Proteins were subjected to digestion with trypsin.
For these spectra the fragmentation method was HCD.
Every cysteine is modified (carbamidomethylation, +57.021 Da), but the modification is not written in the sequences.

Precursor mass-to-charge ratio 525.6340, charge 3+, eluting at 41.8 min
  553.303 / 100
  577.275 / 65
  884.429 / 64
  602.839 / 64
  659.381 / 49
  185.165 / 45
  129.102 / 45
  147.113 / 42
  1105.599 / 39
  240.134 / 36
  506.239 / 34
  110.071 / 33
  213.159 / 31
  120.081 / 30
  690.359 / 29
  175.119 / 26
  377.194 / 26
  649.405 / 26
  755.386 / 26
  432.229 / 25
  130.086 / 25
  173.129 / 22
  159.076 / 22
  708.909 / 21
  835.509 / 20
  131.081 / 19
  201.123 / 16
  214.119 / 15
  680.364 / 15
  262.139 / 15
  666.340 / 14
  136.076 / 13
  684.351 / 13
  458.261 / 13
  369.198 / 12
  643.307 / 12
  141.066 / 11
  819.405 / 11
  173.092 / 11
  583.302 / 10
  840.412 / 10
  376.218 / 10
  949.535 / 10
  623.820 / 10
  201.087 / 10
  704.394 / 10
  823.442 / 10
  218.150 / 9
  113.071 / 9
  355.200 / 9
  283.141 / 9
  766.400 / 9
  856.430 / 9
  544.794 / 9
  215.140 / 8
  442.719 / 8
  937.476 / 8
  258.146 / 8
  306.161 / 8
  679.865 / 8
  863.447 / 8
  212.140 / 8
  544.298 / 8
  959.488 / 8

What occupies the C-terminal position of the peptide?
Residue: lysine (K).

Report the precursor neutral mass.
The value is 1573.880 Da, the product of (m/z − 1.00728) and 3.

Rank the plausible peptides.
GTVIVPFRTVEGTAK (confidence 99%)

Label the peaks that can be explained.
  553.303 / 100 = y10²⁺
  577.275 / 65 = ?
  884.429 / 64 = ?
  602.839 / 64 = y11²⁺
  659.381 / 49 = y12²⁺
  185.165 / 45 = ?
  129.102 / 45 = y1-H2O
  147.113 / 42 = y1
  1105.599 / 39 = y10
  240.134 / 36 = b3-H2O
  506.239 / 34 = ?
  110.071 / 33 = ?
  213.159 / 31 = ?
  120.081 / 30 = immonium F
  690.359 / 29 = ?
  175.119 / 26 = ?
  377.194 / 26 = ?
  649.405 / 26 = ?
  755.386 / 26 = ?
  432.229 / 25 = ?
  130.086 / 25 = y1-NH3
  173.129 / 22 = ?
  159.076 / 22 = b2
  708.909 / 21 = y13²⁺
  835.509 / 20 = ?
  131.081 / 19 = a2
  201.123 / 16 = y2-NH3
  214.119 / 15 = ?
  680.364 / 15 = ?
  262.139 / 15 = ?
  666.340 / 14 = ?
  136.076 / 13 = ?
  684.351 / 13 = ?
  458.261 / 13 = ?
  369.198 / 12 = ?
  643.307 / 12 = ?
  141.066 / 11 = b2-H2O
  819.405 / 11 = ?
  173.092 / 11 = ?
  583.302 / 10 = ?
  840.412 / 10 = ?
  376.218 / 10 = y4
  949.535 / 10 = ?
  623.820 / 10 = ?
  201.087 / 10 = ?
  704.394 / 10 = ?
  823.442 / 10 = ?
  218.150 / 9 = y2
  113.071 / 9 = ?
  355.200 / 9 = ?
  283.141 / 9 = ?
  766.400 / 9 = ?
  856.430 / 9 = ?
  544.794 / 9 = y10-NH3²⁺
  215.140 / 8 = ?
  442.719 / 8 = ?
  937.476 / 8 = ?
  258.146 / 8 = b3
  306.161 / 8 = ?
  679.865 / 8 = ?
  863.447 / 8 = ?
  212.140 / 8 = ?
  544.298 / 8 = y10-H2O²⁺
  959.488 / 8 = ?

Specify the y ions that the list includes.
y1, y2, y4, y10, y11, y12 and y13.